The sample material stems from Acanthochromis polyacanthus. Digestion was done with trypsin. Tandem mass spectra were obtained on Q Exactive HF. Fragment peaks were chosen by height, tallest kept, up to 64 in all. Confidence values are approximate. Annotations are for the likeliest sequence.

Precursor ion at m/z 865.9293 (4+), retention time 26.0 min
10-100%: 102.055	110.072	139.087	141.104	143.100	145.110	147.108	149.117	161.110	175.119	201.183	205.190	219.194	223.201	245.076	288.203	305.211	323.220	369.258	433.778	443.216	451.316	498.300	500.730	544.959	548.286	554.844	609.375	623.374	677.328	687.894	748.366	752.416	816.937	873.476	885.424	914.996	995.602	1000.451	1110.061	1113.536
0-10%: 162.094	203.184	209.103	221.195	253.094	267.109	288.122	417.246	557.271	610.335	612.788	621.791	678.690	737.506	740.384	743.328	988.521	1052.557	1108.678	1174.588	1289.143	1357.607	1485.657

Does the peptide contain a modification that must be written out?
Yes. Reportable: an iTRAQ 8-plex tag on the N-terminus and an iTRAQ 8-plex tag on K1.

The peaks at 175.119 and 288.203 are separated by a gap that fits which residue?
The residue mass of leucine or isoleucine (L/I) is 113.084, which matches the gap of 113.084.

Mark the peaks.
- imm E, 102.055
- imm H, 110.072
- y1+, 175.119
- int. HA, 209.103
- int. DE, 245.076
- int. DH, 253.094
- int. HE, 267.109
- y2+, 288.203
- tag ion, 305.211
- b1++, 369.258
- y3+, 417.246
- b2++, 433.778
- y7++, 443.216
- b3++, 498.300
- y8++, 500.730
- b8+++, 544.959
- y4+, 548.286
- b4++, 554.844
- y9++, 557.271
- y10-H2O++, 612.788
- y10++, 621.791
- b5++, 623.374
- y5+, 677.328
- b6++, 687.894
- b1+, 737.506
- b14+++, 740.384
- y13++, 743.328
- y6+, 748.366
- b7++, 752.416
- b8++, 816.937
- b9++, 873.476
- y7+, 885.424
- b10-H2O++, 914.996
- b11++, 988.521
- b3+, 995.602
- y8+, 1000.451
- b13++, 1052.557
- b4+, 1108.678
- b14++, 1110.061
- y9+, 1113.536
- b15++, 1174.588
- y11+, 1357.607
- y13+, 1485.657

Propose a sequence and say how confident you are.
[iTRAQ8plex]-K[iTRAQ8plex]EEIHEEELTEGADEIDHAEMELR
Confidence: 0.99

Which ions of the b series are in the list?
b1, b2, b3, b4, b5, b6, b7, b8, b9, b11, b13, b14 and b15.

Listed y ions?
y1, y2, y3, y4, y5, y6, y7, y8, y9, y10, y11 and y13.

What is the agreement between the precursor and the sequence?
The calculated m/z is 865.9304, so the error is -1.3 ppm.